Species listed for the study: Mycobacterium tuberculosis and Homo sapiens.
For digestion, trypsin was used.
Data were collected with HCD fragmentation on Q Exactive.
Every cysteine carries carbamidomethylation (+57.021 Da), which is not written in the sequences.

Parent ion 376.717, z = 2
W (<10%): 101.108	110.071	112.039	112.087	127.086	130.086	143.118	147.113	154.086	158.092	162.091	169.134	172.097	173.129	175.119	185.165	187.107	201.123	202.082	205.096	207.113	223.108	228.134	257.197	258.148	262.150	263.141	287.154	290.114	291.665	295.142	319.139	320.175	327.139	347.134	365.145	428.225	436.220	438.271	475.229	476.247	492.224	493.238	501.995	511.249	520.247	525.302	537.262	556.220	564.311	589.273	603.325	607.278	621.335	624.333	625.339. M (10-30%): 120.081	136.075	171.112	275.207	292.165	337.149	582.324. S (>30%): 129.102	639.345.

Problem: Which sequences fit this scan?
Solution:
1. IGGSYKK [99%]

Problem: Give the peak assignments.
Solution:
mz,ion
639.345,y(6)
129.102,y(1)-H2O
136.075,Imm-Y
275.207,y(2)
582.324,y(5)
292.165,YK internal
171.112,b(2)
147.113,y(1)
143.118,a(2)
130.086,y(1)-NH3
202.082,GGS internal
621.335,y(6)-H2O
438.271,y(3)
365.145,GGSY internal
320.175,y(6)++
257.197,y(2)-H2O
525.302,y(4)
291.665,y(5)++
101.108,Imm-K
436.220,GSYK internal
228.134,b(3)
564.311,y(5)-H2O

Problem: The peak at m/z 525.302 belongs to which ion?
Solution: The peak at m/z 525.302 comes from y(4), that is, the last 4 residues (SYKK), charge 1+.

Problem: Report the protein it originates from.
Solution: Ceruloplasmin (CP, P00450, Homo sapiens), residues 416 to 422.

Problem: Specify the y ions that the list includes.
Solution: y1, y2, y3, y4, y5 and y6.

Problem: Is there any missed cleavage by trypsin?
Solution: The number of missed sites is 1: after K6.